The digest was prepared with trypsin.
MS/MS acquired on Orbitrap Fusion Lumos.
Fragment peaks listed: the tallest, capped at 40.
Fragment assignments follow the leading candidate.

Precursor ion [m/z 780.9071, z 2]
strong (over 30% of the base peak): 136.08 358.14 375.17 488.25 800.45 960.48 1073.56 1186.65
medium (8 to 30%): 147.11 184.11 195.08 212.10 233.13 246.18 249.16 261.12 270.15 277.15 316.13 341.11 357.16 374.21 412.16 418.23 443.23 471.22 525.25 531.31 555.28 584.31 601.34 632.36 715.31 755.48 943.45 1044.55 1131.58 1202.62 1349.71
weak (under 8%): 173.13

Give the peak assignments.
- y8, 800.45
- y9, 960.48
- b3, 375.17
- y10, 1073.56
- b3-NH3, 358.14
- Y immonium, 136.08
- y11, 1186.65
- b4, 488.25
- b2, 212.10
- int(PATIGD), 555.28
- y4, 418.23
- b4-NH3, 471.22
- b3-H2O, 357.16
- int(PY), 261.12
- y2, 246.18
- int(PYL), 374.21
- y6, 632.36
- y5, 531.31
- int(PY-CO), 233.13
- int(YL), 277.15
- y12, 1349.71
- y9-NH3, 943.45
- int(PAT), 270.15
- a2, 184.11
- int(YL-CO), 249.16
- b5-NH3, 584.31
- b5, 601.34
- b2-NH3, 195.08
- y1, 147.11

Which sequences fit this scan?
NPYLIC[Carbamidomethyl]PATIGDVK, probability 99%